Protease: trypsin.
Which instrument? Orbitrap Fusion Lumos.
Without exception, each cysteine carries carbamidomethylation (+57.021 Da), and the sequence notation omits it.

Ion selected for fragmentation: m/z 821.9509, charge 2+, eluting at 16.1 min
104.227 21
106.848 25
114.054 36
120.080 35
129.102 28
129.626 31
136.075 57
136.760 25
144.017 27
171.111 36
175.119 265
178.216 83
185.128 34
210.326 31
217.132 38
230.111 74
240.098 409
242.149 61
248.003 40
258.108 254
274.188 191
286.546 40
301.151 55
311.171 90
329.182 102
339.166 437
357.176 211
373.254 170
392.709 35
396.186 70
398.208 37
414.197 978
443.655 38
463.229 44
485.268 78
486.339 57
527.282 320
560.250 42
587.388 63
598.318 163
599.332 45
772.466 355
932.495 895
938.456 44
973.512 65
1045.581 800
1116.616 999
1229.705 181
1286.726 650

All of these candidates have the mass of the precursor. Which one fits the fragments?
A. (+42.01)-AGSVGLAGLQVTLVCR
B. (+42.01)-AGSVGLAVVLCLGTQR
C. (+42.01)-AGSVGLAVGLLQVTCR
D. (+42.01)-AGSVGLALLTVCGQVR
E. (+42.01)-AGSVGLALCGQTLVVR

(+42.01)-AGSVGLALCGQTLVVR, choice E.

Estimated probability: 0.99
Peaks accounted for:
175.119 → y1
274.188 → y2
373.254 → y3
486.339 → y4
587.388 → y5
772.466 → y7
932.495 → y8
1045.581 → y9
1116.616 → y10
1229.705 → y11
1286.726 → y12
114.054 → b1
258.108 → b3
357.176 → b4
414.197 → b5
527.282 → b6
598.318 → b7
240.098 → b3-H2O
339.166 → b4-H2O
396.186 → b5-H2O
230.111 → a3
329.182 → a4
171.111 → int. GL
185.128 → int. LA
242.149 → int. GLA
301.151 → int. GSVG